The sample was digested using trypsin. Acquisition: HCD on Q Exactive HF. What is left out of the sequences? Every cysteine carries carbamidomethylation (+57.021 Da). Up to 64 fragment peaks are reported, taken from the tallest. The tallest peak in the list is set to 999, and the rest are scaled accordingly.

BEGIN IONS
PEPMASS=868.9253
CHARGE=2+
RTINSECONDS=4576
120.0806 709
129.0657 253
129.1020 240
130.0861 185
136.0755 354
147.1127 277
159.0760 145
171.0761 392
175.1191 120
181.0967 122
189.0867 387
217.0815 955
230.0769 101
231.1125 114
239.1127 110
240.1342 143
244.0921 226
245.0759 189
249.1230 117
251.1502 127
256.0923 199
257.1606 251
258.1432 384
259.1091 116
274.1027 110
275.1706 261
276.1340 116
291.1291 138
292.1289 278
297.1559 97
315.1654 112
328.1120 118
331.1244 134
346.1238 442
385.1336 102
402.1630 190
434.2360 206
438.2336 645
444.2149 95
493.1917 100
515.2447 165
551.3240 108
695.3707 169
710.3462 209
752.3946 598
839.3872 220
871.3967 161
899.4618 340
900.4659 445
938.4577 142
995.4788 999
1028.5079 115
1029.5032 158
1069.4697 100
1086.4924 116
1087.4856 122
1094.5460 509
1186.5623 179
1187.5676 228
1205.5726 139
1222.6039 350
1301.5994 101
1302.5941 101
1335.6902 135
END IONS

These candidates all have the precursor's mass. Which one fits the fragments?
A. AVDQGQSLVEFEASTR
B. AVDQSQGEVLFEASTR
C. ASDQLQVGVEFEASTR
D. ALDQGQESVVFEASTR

Select C (ASDQLQVGVEFEASTR).

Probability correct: 99%
Labelled peaks: 995.4788 (y9), 120.0806 (imm(F)), 1094.5460 (y10), 1222.6039 (y11), 839.3872 (y7), 710.3462 (y6), 434.2360 (y4), 256.0923 (b3-H2O), 402.1630 (b4), 515.2447 (b5), 159.0760 (b2), 938.4577 (y8), 1205.5726 (y11-NH3), 1335.6902 (y12), 331.1244 (internal SDQ), 175.1191 (y1), 274.1027 (b3), 385.1336 (b4-NH3)